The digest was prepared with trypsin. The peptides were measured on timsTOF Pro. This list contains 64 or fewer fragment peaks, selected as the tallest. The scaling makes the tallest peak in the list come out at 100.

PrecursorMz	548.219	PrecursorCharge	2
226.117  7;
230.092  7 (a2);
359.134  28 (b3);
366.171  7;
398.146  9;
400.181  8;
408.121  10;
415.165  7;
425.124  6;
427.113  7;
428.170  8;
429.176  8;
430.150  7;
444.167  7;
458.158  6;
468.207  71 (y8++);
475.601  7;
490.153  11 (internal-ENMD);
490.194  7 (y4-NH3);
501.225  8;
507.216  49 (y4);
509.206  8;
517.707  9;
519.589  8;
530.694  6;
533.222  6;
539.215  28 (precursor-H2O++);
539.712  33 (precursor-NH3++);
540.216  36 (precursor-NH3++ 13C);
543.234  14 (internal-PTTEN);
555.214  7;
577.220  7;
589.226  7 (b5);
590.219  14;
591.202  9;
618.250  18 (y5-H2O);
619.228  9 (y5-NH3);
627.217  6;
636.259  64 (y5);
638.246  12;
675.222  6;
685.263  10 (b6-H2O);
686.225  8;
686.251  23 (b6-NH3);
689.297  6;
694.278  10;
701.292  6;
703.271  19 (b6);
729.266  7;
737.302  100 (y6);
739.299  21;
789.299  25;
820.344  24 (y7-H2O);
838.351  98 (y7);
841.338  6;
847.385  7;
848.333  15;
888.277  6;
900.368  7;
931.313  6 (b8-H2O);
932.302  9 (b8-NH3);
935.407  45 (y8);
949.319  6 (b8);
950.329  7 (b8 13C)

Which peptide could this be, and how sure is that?
C[Carbamidomethyl]PTTENMDK
Posterior probability: 99%